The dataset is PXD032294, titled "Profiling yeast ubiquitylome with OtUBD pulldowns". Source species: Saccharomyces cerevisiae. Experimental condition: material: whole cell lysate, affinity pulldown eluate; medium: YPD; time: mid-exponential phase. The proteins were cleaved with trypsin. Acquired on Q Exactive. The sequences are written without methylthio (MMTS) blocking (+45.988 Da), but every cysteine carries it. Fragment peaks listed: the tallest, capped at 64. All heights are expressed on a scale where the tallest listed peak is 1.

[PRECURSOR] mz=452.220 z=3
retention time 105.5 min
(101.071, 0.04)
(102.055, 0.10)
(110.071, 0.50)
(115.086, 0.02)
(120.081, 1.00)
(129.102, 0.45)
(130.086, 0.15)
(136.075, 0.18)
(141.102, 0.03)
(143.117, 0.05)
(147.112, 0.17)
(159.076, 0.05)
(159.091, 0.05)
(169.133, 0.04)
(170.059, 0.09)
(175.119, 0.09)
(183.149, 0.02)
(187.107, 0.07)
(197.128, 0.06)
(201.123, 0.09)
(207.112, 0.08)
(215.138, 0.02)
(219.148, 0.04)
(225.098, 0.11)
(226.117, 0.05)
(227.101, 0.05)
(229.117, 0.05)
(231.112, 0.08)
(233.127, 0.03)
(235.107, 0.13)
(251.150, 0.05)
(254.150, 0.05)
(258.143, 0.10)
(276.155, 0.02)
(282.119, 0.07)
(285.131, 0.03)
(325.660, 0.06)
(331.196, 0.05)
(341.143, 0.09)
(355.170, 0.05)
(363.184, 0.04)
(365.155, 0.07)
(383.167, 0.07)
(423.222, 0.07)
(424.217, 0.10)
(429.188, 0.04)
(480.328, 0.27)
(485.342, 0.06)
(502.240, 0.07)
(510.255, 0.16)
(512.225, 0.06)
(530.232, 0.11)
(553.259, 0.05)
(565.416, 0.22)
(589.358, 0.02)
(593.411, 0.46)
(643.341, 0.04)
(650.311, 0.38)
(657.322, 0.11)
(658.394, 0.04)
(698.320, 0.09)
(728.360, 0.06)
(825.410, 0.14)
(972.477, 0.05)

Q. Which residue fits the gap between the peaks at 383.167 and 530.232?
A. The difference is 147.065, which corresponds to phenylalanine (F), residue mass 147.068.

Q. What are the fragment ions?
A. y1 (147.112) | y2 (276.155) | y3 (423.222) | y4 (510.255) | y5 (657.322) | y6 (728.360) | y7 (825.410) | y8 (972.477) | b2 (159.076) | b4 (383.167) | b5 (530.232) | b7 (698.320) | y1-H2O (129.102) | y1-NH3 (130.086) | y2-H2O (258.143) | b4-H2O (365.155) | b5-H2O (512.225) | a4 (355.170) | a5 (502.240) | int(FS-CO) (207.112) | int(SH) (225.098) | int(FS) (235.107) | int(GSH) (282.119) | int(HF) (285.131) | int(GSHF) (429.188) | Imm-E (102.055) | Imm-H (110.071) | Imm-F (120.081)

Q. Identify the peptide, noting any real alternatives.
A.
1) TGSHFPAFSFEK, firm

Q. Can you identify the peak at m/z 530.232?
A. At m/z 530.232 the ion is b5, which denotes the first 5 residues (TGSHF), charge 1+.

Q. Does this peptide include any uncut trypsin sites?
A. None present.